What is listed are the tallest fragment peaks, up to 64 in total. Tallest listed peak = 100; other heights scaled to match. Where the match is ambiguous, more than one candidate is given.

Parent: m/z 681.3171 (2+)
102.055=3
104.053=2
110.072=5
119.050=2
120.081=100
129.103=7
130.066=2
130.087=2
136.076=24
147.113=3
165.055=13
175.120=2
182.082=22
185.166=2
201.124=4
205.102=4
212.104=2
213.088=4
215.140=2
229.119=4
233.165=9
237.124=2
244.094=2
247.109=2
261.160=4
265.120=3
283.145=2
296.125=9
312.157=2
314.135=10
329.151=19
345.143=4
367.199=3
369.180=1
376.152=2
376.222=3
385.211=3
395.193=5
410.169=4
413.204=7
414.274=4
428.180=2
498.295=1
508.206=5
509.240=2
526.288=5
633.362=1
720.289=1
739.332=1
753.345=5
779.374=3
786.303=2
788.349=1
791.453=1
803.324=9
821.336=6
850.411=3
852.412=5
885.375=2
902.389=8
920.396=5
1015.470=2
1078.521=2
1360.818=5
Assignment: YTENPDTVLFY
Confidence: 99%
Could also be: none found
Modifications: none; Theoretical neutral mass: 1360.6187 Da; Precursor error: +0.7 ppm; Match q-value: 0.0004; Neutral mass: 1360.620 Da
What each peak is:
  120.08 immonium F
  136.08 immonium Y
  182.08 y1
  329.15 y2
  314.14 int PDT
  233.17 int LF-28
  803.32 b7-18
  296.13 int PDT-18
  902.39 b8-18
  413.20 int PDTV
  821.34 b7
  508.21 b4
  526.29 int PDTVL
  920.40 b8
  213.09 int PD
  261.16 int LF
  201.12 int TV
  345.14 int TEN
  265.12 b2
  102.06 immonium E
  244.09 int EN
  376.15 b3-18
  247.11 b2-18
  212.10 int NP
  237.12 a2
  1015.47 b9-18
  428.18 int NPDT
  720.29 b6
Probably co-isolated: DHVQLGEALDIVDFDAGTK (3+), giving y1 147.11, y4 376.22, y7 753.35, b7 779.37, b8 850.41, y8 852.41, b10 1078.52

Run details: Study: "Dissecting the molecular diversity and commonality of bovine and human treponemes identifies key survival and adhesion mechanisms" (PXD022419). Recorded for this sample: organism: Treponema phagedenis; material: cell pellet. Enzyme: trypsin. The data come from Q Exactive.